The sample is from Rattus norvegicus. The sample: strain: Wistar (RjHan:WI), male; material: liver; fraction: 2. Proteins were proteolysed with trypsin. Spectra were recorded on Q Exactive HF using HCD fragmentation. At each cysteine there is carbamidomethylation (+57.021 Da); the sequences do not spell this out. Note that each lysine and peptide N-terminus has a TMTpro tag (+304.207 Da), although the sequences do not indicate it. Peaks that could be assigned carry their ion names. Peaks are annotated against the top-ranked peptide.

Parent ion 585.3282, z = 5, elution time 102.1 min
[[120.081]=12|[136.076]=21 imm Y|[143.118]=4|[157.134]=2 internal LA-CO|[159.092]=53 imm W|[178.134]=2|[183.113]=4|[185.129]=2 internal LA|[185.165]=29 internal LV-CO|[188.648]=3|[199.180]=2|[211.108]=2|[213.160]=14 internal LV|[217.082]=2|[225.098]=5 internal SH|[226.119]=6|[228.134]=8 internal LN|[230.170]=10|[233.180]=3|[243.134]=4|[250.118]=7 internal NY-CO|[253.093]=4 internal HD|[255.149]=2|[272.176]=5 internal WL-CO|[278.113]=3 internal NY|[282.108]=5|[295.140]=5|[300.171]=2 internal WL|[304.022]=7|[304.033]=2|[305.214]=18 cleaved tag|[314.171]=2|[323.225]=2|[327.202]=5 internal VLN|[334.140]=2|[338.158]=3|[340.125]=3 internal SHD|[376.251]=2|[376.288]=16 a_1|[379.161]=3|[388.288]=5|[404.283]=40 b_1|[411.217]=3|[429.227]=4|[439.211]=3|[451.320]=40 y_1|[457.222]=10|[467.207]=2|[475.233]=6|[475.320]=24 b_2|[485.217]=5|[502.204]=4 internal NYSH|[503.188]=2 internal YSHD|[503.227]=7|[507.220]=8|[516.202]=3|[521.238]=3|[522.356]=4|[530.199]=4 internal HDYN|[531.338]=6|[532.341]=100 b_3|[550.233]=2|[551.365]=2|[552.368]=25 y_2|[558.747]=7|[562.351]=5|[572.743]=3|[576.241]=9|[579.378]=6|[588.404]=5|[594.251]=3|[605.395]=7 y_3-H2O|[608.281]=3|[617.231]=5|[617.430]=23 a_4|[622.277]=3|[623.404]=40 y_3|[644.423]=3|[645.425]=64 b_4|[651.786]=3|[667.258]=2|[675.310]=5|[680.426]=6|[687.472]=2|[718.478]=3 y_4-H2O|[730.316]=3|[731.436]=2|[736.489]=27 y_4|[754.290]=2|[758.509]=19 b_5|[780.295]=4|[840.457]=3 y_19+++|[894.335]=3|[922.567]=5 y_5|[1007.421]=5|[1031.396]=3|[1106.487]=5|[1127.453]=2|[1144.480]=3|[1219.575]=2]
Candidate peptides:
- VAGLLVLNYSHDYNHWLATK | 0.99
Calculated monoisotopic mass: 2921.6049 Da; Mass error: -0.1 ppm; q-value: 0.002; Neutral mass: 2921.605 Da; Order taken from the database: V6-H15